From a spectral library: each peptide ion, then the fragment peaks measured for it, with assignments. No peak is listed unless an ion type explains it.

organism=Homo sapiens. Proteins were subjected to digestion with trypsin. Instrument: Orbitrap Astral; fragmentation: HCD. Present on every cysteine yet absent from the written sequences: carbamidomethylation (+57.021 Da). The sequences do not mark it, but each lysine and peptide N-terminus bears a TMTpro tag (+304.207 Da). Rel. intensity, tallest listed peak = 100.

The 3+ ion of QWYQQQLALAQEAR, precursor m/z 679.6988
[136.075, 100] <immonium Y>
[157.133, 6] <int(LA-CO)>
[158.092, 7] <y1-NH3>
[159.091, 29] <immonium W>
[175.118, 16] <y1>
[185.128, 8] <int(LA)>
[200.102, 5] <int(AQ)>
[229.130, 7] <y2-NH3>
[240.098, 24] <int(QE-H2O)>
[246.156, 31] <y2>
[257.123, 23] <int(QQ)>
[258.109, 8] <int(QE)>
[292.128, 5] <int(YQ)>
[305.215, 13] <whole tag>
[313.186, 5] <int(QLA)>
[405.279, 8] <a1>
[433.274, 89] <b1>
[442.232, 7] <int(LAQE)>
[486.231, 6] <y4-NH3>
[503.256, 16] <y4>
[574.294, 33] <y5>
[591.358, 18] <a2>
[619.350, 95] <b2>
[670.350, 5] <y6-NH3>
[687.376, 37] <y6>
[754.413, 6] <a3>
[758.412, 79] <y7>
[782.413, 72] <b3>
[854.475, 5] <y8-NH3>
[871.498, 41] <y8>
[882.474, 8] <a4>
[910.471, 28] <b4>
[982.527, 6] <y9-NH3>
[999.559, 26] <y9>
[1038.531, 8] <b5>
[1110.588, 11] <y10-NH3>
[1127.619, 18] <y10>
[1149.564, 6] <b6-NH3>
Match confidence: secure, 99%